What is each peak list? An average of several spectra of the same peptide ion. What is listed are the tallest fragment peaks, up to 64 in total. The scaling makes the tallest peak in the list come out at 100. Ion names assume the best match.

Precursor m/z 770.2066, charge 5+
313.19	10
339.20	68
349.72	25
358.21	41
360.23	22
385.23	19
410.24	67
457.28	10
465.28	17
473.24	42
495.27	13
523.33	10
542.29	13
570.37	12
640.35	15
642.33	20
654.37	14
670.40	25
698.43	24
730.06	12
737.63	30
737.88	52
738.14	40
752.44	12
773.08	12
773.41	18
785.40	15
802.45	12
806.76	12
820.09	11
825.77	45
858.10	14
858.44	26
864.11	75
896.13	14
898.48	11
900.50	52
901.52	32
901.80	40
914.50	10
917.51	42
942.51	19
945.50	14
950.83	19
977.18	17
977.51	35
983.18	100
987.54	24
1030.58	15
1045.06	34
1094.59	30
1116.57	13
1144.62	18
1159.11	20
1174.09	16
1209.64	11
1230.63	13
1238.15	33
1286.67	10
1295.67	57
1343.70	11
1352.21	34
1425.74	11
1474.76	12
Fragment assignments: y_3+ = 358.21 | y_4+ = 495.27 | y_5+ = 642.33 | y_7+ = 917.51 | y_8+ = 1030.58 | y_16++ = 987.54 | y_17++ = 1045.06 | y_18++ = 1094.59 | y_18+++ = 730.06 | y_19++ = 1159.11 | y_19+++ = 773.08 | y_20++ = 1209.64 | y_20+++ = 806.76 | y_21++ = 1238.15 | y_21+++ = 825.77 | y_22++ = 1295.67 | y_22+++ = 864.11 | y_23++ = 1352.21 | y_23+++ = 901.80 | y_24++ = 1425.74 | y_24+++ = 950.83 | y_25+++ = 983.18 | b_3+ = 360.23 | b_4+ = 457.28 | b_5+ = 570.37 | b_6+ = 698.43 | b_8+ = 900.50 | b_10+ = 1144.62 | y_22-H2O++ = 1286.67 | y_23-NH3++ = 1343.70 | b_7-NH3+ = 752.44 | int(LQA) = 313.19 | int(PLQ) = 339.20 | int(PLQA) = 410.24 | int(PFID) = 473.24 | y_19+++ isotope = 773.41 | b_8+ isotope = 901.52
Proposed peptide: LFVPLQAMPFIDGTEVDFVREGLNQIFKFHNPK, very high, 99%
Modifications: none; Formula: C181H272N44O47S; Matched intensity: 68%; Cleavages seen: 19 of 32; Species: Escherichia coli

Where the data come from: Sampled organism(s): Escherichia coli. The peptide ions were fragmented by HCD.